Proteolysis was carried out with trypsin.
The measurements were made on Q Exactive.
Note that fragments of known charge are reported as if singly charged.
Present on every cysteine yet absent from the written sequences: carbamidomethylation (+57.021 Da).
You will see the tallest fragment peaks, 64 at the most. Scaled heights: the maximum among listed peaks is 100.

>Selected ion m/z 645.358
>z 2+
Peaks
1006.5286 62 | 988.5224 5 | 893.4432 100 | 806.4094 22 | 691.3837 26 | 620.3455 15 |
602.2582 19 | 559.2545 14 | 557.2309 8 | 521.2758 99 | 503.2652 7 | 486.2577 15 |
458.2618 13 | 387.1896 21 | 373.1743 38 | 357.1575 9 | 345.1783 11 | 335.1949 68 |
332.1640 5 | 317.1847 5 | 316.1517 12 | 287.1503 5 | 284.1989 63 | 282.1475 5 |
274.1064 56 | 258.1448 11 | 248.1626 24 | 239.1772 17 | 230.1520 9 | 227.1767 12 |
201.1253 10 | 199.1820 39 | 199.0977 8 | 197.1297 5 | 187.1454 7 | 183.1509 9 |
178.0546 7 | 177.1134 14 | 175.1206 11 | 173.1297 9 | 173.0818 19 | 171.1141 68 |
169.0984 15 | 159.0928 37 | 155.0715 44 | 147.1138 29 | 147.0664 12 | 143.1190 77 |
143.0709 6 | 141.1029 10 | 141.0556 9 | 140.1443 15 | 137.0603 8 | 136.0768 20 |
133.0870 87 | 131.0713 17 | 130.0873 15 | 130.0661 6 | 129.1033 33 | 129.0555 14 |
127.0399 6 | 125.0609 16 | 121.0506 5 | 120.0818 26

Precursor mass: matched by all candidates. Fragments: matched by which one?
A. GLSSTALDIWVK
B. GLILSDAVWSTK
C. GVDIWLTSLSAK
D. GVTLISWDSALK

GLILSDAVWSTK, option B. The counts of b and y ions that match are 4 for A, 11 for B, 1 for C and 3 for D.

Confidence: 99%
Assignments:
mz,ion
147.1138,y1
248.1626,y2
335.1949,y3
521.2758,y4
620.3455,y5
691.3837,y6
806.4094,y7
893.4432,y8
1006.5286,y9
171.1141,b2
284.1989,b3
129.1033,y1-H2O
130.0873,y1-NH3
230.1520,y2-H2O
317.1847,y3-H2O
503.2652,y4-H2O
988.5224,y9-H2O
143.1190,a2
173.1297,LS-CO internal
199.1820,LI-CO internal
201.1253,LS internal
227.1767,LI internal
274.1064,SDA internal
316.1517,LSD internal
373.1743,SDAV internal
387.1896,LSDA internal
159.0928,immonium W